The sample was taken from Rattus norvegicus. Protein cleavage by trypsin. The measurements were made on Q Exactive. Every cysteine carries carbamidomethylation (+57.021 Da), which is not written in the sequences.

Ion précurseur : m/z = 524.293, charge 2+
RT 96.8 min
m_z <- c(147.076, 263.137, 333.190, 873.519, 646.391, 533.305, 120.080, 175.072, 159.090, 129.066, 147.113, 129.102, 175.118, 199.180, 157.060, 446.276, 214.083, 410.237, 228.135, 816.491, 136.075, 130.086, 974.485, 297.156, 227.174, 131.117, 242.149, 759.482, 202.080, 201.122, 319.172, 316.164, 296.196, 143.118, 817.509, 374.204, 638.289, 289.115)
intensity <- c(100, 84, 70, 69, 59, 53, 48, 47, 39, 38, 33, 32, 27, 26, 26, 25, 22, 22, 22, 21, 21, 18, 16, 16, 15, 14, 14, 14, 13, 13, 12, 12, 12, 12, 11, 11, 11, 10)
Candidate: SSGGLLSLWK (0.99)
PTMs: none
Molecular formula: C48H78N12O14
Theoretical neutral mass: 1046.5760 Da
Intensity explained: 67%
Order taken from the database: none
Ion assignments: y1 = 147.113, y2 = 333.190, y3 = 446.276, y4 = 533.305, y5 = 646.391, y6 = 759.482, y7 = 816.491, y8 = 873.519, b2 = 175.072, b4 = 289.115, y1-H2O = 129.102, y1-NH3 = 130.086, y2-NH3 = 316.164, b2-H2O = 157.060, b3-H2O = 214.083, a2 = 147.076, LL-CO internal = 199.180, LS internal = 201.122, SGG internal = 202.080, LL internal = 227.174, GGL internal = 228.135, Imm-W = 159.090